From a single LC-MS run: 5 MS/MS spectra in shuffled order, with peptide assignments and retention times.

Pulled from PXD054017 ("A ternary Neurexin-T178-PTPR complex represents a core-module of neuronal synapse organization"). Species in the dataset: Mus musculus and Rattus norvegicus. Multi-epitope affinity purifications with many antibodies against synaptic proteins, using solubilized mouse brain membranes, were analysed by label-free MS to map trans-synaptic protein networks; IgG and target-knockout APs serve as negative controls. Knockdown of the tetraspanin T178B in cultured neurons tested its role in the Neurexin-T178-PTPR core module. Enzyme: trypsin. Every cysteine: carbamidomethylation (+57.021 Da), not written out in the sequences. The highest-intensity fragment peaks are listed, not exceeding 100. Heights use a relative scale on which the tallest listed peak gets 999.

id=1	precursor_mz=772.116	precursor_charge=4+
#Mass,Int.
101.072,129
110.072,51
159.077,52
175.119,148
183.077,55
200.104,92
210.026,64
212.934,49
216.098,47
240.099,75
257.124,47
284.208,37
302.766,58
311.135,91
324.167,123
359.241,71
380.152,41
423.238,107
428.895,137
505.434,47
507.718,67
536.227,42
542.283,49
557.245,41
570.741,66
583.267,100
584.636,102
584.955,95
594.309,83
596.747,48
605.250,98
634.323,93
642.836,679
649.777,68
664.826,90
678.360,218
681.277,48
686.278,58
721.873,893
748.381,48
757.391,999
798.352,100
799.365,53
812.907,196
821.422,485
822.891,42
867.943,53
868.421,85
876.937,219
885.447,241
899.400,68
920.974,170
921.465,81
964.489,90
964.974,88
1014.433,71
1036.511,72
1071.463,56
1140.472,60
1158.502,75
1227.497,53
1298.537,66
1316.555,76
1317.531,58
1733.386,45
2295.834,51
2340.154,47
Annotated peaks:
175.119  y1
359.241  y3
594.309  y10 2+
642.836  y11 2+
428.895  y11 3+
678.360  y12 2+
721.873  y13 2+
757.391  y14 2+
821.422  y15 2+
885.447  y16 2+
920.974  y17 2+
964.489  y18 2+
1036.511  y20 2+
324.167  b3
423.238  b4
583.267  b5
798.352  b7
899.400  b8
1014.433  b9
507.718  b9 2+
1071.463  b10
536.227  b10 2+
1158.502  b11
1316.555  b13
634.323  y5-NH3
748.381  y14-H2O 2+
812.907  y15-NH3 2+
876.937  y16-NH3 2+
1140.472  b11-H2O
570.741  b11-H2O 2+
1227.497  b12-H2O
1298.537  b13-H2O
649.777  b13-H2O 2+
159.077  internal SA
200.104  internal AQ
216.098  internal SQ
257.124  internal QQ
101.072  imm(Q)
110.072  imm(H)
First choice: VSHVCSQTN[+0.9840]GSSAQQASAPPAPDRYEALR (prob. 0.98)
Recorded at 35.0 min

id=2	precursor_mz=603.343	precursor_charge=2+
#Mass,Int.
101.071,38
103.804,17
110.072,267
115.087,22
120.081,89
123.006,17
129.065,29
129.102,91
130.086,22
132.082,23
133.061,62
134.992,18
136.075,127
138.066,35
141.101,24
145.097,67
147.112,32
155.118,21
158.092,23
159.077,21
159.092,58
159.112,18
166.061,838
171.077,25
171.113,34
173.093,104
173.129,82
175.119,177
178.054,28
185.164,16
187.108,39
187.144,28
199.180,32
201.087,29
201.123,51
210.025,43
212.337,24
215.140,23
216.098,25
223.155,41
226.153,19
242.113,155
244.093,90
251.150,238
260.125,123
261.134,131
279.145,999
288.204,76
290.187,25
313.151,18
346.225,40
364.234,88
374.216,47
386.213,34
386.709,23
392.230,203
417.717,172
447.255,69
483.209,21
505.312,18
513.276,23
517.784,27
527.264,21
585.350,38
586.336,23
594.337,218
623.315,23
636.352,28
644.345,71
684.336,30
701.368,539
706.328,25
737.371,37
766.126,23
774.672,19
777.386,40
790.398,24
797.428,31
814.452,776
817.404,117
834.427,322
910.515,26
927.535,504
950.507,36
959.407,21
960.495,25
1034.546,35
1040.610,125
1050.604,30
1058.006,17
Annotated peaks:
175.119  y1
288.204  y2
644.345  y5
701.368  y6
814.452  y7
927.535  y8
1040.610  y9
166.061  b1
279.145  b2
392.230  b3
505.312  b4
158.092  y1-NH3
513.276  y4-NH3
684.336  y6-NH3
797.428  y7-NH3
910.515  y8-NH3
261.134  b2-H2O
374.216  b3-H2O
386.709  b7-H2O 2+
138.066  a1
251.150  a2
364.234  a3
594.337  precursor-H2O 2+
171.113  internal LG
101.071  imm(Q)
110.072  imm(H)
First choice: [+27.9949]-HLILGNNQIR (prob. 0.90)
Recorded at 47.1 min

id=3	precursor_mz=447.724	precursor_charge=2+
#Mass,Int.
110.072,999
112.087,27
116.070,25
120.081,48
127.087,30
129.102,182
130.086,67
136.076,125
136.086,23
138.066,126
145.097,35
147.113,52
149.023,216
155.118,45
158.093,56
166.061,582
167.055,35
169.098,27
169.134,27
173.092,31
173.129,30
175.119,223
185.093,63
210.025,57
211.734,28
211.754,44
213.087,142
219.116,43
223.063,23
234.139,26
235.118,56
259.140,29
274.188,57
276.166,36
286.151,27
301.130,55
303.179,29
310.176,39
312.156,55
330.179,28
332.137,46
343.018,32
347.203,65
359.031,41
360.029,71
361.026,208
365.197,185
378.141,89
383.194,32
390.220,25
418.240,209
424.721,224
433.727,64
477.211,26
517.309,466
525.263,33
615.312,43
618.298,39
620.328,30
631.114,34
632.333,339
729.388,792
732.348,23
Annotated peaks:
175.119  y1
276.166  y2
347.203  y3
418.240  y4
517.309  y5
632.333  y6
729.388  y7
365.197  y7 2+
166.061  b1
378.141  b3
477.211  b4
158.093  y1-NH3
259.140  y2-NH3
330.179  y3-NH3
615.312  y6-NH3
138.066  a1
235.118  a2
145.097  internal AT-CO
173.092  internal AT
185.093  internal PD-CO
213.087  internal PD
312.156  internal PDV
383.194  internal PDVA
110.072  imm(H)
112.087  imm(R-NH3)
First choice: [+27.9949]-HPDVAATR (prob. 0.90)
Recorded at 21.4 min

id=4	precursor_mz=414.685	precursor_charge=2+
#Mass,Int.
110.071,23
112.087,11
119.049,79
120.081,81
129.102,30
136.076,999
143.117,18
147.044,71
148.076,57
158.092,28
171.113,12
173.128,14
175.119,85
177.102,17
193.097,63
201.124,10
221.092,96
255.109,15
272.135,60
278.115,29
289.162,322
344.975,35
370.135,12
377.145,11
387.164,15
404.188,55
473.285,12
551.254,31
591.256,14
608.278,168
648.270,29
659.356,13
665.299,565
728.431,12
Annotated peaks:
175.119  y1
289.162  y2
404.188  y3
551.254  y4
608.278  y5
665.299  y6
221.092  b2
278.115  b3
158.092  y1-NH3
272.135  y2-NH3
387.164  y3-NH3
591.256  y5-NH3
648.270  y6-NH3
193.097  a2
377.145  internal FDN
112.087  imm(R-NH3)
120.081  imm(F)
136.076  imm(Y)
First choice: YGGFDNR (prob. 0.99)
Recorded at 26.8 min

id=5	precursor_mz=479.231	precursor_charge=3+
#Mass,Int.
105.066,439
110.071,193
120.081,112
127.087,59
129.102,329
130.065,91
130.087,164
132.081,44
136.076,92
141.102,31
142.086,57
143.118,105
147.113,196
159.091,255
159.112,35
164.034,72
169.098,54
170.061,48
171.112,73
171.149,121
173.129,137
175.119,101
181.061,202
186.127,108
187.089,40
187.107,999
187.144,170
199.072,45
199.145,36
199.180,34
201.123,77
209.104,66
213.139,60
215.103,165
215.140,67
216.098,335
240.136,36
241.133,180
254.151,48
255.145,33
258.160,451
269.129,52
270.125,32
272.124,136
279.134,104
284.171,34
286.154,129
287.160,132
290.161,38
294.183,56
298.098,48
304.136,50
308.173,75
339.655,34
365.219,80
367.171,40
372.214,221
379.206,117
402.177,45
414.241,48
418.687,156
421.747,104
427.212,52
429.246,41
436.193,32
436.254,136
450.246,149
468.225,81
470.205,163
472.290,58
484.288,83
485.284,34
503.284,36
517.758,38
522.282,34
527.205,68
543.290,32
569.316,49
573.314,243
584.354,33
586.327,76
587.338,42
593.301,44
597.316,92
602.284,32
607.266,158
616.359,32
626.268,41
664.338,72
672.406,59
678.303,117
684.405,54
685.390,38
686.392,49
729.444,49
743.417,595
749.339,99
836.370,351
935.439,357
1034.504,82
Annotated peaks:
147.113  y1
470.205  y3
607.266  y4
304.136  y4 2+
678.303  y5
339.655  y5 2+
749.339  y6
836.370  y7
418.687  y7 2+
935.439  y8
468.225  y8 2+
1034.504  y9
517.758  y9 2+
216.098  b2
402.177  b3
129.102  y1-H2O
130.087  y1-NH3
602.284  y10-NH3 2+
199.072  b2-NH3
367.171  internal SAAH
110.071  imm(H)
136.076  imm(Y)
159.091  imm(W)
First choice: SQWVVSAAHCYK (prob. 0.99)
Recorded at 37.7 min